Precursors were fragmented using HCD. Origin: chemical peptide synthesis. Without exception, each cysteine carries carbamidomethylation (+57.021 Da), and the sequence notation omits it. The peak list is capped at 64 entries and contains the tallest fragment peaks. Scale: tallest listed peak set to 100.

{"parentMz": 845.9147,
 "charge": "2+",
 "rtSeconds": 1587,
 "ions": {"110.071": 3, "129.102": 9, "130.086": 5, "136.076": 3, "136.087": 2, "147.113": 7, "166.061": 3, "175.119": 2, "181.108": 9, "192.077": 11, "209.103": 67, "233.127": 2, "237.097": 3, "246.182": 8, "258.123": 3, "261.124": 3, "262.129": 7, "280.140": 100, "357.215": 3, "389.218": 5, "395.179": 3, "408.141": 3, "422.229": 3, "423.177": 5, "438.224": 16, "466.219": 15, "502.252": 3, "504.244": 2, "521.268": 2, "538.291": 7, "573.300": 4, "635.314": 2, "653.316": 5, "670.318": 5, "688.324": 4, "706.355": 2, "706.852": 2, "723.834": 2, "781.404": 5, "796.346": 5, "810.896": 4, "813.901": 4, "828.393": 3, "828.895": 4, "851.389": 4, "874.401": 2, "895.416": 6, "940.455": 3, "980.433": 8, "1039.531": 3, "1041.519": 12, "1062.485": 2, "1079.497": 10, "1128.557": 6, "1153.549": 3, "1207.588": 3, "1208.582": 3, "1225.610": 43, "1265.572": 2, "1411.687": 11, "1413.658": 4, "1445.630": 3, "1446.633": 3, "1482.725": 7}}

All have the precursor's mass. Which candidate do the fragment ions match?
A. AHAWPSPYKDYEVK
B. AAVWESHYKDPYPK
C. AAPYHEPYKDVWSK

A, which is AHAWPSPYKDYEVK. Looking at matched b and y ions, we get 17 for A, 1 for B and 1 for C.

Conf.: very high, 99%
Fragment annotation:
147.113 y1
246.182 y2
538.291 y4
653.316 y5
781.404 y6
1041.519 y8
521.268 y8++
1128.557 y9
1225.610 y10
1411.687 y11
706.355 y11++
1482.725 y12
209.103 b2
280.140 b3
466.219 b4
1153.549 b10
1445.630 b12
129.102 y1-H2O
130.086 y1-NH3
357.215 y3-H2O
635.314 y5-H2O
1207.588 y10-H2O
1208.582 y10-NH3
262.129 b3-H2O
181.108 a2
438.224 a4
233.127 PY-CO internal
258.123 AW internal
261.124 PY internal
389.218 PYK internal
408.141 DYE internal
504.244 PYKD internal
573.300 PSPYK internal
796.346 PYKDYE internal
110.071 Imm-H
136.076 Imm-Y
706.852 y11++ isotope
1446.633 b12 isotope